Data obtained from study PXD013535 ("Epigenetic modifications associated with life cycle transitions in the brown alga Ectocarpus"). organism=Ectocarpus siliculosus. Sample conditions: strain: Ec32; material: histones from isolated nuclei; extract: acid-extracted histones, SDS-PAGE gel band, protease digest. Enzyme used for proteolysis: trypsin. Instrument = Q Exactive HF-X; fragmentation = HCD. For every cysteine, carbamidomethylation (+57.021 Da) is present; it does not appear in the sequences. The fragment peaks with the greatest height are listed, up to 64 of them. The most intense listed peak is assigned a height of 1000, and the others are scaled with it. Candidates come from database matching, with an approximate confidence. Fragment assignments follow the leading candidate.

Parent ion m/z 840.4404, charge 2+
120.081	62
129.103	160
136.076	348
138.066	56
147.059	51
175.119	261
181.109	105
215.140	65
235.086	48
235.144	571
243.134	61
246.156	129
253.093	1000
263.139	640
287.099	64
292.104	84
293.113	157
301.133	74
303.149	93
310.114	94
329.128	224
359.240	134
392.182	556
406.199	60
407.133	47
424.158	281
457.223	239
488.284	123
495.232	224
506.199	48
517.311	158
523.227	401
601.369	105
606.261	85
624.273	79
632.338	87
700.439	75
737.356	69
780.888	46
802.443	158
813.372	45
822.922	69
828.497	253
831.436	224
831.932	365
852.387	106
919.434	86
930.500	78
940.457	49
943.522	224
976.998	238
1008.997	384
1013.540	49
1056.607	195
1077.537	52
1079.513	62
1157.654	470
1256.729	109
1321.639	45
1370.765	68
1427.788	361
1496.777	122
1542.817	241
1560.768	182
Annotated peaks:
- 175.12: y1
- 246.16: y2
- 359.24: y3
- 488.28: y4
- 601.37: y5
- 700.44: y6
- 828.50: y7
- 943.52: y8
- 1056.61: y9
- 1157.65: y10
- 1256.73: y11
- 1370.77: y12
- 1427.79: y13
- 1542.82: y14
- 253.09: b2
- 310.11: b3
- 424.16: b4
- 523.23: b5
- 624.27: b6
- 737.36: b7
- 852.39: b8
- 1079.51: b10
- 1321.64: b12
- 235.09: b2-H2O
- 292.10: b3-H2O
- 407.13: b4-NH3
- 506.20: b5-NH3
- 606.26: b6-H2O
- 495.23: a5
- 831.44: prec-H2O(2+)
- 831.93: prec-NH3(2+)
- 215.14: int(TL)
- 243.13: int(IE)
- 287.10: int(DGN)
Candidate: HDGNVTLDQVIEIAR
Confidence: 99%
Calculated mass: 1678.8638 Da | Mass error: +1.4 ppm | Intensity explained: 54% | Bonds covered: 14 of 14 | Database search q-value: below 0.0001 | Protein: 60S ribosomal protein L12 (Esi_0194_0014, D7FPM0) | Position in protein: 100-114 | Species: Ectocarpus siliculosus | Precursor neutral mass: 1678.866 Da | Order taken from the database: none